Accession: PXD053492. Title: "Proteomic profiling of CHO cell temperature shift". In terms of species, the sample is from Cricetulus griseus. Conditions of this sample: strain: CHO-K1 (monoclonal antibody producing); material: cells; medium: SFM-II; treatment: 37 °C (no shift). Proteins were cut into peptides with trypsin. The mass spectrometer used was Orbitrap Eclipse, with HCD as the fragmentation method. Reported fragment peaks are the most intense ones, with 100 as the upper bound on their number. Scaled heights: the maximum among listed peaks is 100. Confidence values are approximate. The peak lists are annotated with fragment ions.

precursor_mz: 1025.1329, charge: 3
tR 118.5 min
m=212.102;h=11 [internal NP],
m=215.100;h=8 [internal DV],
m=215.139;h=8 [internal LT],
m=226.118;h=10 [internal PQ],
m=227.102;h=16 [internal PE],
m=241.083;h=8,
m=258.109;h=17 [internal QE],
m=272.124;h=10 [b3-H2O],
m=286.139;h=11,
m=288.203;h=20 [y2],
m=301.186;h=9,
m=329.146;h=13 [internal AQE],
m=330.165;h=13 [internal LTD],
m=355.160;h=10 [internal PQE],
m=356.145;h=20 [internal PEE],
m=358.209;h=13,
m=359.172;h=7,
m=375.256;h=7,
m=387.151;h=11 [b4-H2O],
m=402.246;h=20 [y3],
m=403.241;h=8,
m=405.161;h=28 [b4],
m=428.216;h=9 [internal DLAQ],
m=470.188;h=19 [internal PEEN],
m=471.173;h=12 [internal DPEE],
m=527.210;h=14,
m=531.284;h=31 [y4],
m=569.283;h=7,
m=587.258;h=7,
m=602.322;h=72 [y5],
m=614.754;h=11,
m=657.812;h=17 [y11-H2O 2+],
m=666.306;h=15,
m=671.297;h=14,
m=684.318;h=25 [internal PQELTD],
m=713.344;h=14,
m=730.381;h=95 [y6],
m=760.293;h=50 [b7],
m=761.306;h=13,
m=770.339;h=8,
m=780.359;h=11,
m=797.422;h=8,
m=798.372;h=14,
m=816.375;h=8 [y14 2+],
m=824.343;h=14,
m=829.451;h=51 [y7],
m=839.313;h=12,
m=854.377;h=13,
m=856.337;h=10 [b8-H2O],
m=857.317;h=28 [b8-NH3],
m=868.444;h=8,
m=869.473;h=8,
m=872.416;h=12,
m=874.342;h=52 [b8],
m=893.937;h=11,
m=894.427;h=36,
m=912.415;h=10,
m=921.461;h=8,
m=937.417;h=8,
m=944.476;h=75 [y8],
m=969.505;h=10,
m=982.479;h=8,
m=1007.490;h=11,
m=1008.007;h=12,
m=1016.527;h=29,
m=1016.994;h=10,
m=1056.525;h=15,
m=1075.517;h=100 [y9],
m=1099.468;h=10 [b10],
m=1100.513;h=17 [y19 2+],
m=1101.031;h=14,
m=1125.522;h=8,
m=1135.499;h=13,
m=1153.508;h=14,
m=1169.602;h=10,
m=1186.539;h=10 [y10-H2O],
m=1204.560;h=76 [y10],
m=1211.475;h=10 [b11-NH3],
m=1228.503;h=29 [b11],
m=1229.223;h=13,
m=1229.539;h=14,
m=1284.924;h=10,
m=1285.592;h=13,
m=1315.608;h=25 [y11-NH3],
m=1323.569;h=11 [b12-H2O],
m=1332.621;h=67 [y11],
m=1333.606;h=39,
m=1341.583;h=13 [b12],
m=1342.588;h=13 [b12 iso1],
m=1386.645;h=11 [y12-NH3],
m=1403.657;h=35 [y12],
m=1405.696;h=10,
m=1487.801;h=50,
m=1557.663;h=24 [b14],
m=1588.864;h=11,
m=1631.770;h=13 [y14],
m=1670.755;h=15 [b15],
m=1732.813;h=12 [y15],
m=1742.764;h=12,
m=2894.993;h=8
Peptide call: STTDPEENPQELTDLAQEMDVQAENLR
Confidence: 99%
Modified residues: none; Calculated monoisotopic mass: 3072.3830 Da; Mass error: -2.0 ppm; Cleavages seen: 19 of 26; Precursor neutral mass: 3072.377 Da; Order not shown by the fragments: S1-D4, P5-E7, P9-Q10, L26-R27